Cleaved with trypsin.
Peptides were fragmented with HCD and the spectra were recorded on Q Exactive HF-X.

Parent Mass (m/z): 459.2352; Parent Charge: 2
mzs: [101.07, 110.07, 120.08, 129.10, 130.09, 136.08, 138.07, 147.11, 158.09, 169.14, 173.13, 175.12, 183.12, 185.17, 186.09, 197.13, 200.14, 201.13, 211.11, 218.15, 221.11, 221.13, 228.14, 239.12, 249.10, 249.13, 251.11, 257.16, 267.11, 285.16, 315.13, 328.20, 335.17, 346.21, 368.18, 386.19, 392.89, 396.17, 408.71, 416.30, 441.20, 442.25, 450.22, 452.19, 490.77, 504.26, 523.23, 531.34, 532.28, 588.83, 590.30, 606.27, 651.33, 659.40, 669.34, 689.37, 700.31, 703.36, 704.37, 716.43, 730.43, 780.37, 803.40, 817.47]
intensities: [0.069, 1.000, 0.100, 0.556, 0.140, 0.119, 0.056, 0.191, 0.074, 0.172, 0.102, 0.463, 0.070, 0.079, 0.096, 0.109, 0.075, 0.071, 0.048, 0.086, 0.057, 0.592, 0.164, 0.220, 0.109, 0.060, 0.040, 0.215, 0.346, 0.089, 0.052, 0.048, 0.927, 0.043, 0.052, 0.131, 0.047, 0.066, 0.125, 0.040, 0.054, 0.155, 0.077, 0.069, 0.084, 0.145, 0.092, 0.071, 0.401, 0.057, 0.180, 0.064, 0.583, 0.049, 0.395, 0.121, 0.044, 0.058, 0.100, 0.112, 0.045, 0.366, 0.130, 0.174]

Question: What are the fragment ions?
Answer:
Imm-Q	101.07
Imm-H	110.07
Imm-F	120.08
y1-H2O+	129.10
y1-NH3+	130.09
y1+	147.11
y2-H2O+	200.14
y2-NH3+	201.13
y2+	218.15
a2+	221.13
b2+	249.13
int(GEQ)	315.13
y3-H2O+	328.20
y6++	335.17
y3+	346.21
b3-H2O+	368.18
b3+	386.19
y7++	408.71
int(HGEQ)	452.19
y5+	532.28
y6-H2O+	651.33
y6+	669.34
b6+	700.31

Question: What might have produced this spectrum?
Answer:
1. TFHGEQAK (confidence 99%)

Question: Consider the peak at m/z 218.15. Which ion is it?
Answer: m/z 218.15 is assigned as y2+, that is, the last 2 residues (AK), charge 1+.

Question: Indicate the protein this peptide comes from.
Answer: Methionine ABC transporter ATP-binding protein (CKN69_05625, A0A2R8A2X3, Carnobacterium divergens), residues 272 to 279 (not unique: other genes encoding it, 1).